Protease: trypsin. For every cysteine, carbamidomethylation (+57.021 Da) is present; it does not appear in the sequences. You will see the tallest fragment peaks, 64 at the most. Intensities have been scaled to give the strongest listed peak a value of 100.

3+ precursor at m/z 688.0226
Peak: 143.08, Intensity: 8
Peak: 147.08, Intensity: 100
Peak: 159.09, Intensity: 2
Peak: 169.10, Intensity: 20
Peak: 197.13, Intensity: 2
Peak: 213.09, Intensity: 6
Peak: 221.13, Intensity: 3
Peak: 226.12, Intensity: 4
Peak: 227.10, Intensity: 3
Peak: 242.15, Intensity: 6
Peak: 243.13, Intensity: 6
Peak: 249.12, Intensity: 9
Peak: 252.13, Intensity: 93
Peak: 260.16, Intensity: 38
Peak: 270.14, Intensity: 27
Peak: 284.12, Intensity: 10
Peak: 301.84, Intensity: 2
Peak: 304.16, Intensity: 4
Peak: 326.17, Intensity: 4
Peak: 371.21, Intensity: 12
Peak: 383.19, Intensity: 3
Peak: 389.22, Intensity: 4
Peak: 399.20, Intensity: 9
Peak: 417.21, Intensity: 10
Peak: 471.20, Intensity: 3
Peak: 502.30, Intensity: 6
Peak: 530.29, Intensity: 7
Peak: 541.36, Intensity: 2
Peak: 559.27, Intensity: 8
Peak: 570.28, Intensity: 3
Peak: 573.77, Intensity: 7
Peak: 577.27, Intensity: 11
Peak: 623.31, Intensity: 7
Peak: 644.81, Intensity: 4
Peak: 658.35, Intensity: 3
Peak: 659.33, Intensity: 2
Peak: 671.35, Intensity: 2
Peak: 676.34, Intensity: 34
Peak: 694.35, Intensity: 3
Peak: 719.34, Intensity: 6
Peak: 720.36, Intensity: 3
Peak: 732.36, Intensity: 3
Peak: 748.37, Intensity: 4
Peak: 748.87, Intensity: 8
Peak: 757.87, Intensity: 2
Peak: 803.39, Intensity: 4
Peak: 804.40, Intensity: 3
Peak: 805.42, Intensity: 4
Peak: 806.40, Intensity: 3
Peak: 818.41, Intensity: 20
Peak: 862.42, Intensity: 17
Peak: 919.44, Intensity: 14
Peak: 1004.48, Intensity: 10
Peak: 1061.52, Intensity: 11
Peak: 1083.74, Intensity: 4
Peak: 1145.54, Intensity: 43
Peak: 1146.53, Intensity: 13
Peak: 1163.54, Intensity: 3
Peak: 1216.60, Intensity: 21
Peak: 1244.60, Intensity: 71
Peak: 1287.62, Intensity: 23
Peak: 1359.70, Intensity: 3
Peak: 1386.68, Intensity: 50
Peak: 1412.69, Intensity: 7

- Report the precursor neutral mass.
  Neutral mass = 3 × (m/z − 1.00728) = 2061.046 Da.

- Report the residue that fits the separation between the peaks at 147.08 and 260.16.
  The residue matching the gap of 113.08 is leucine or isoleucine (L/I), residue mass 113.08.

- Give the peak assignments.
  y1 at 147.08 | y2 at 260.16 | b2 at 143.08 | b7 at 719.34 | b8 at 818.41 | b9 at 1004.48 | b10 at 1061.52 | b12 at 1287.62 | b13 at 1386.68 | y2-H2O at 242.15 | y2-NH3 at 243.13 | y3-H2O at 389.22 | y6-H2O at 658.35 | y6-NH3 at 659.33 | y13-NH3²⁺ at 732.36 | internal-PAT-H2O at 252.13 | internal-PAT at 270.14 | internal-APD at 284.12 | internal-PEV at 326.17 | internal-GPEV at 383.19 | internal-PATF at 417.21 | internal-PATFL at 530.29 | internal-PDNLH at 577.27 | internal-PDNLHV at 676.34 | immonium W at 159.09

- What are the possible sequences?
  AAPDNLHVWGPEVPATFLQ, 90%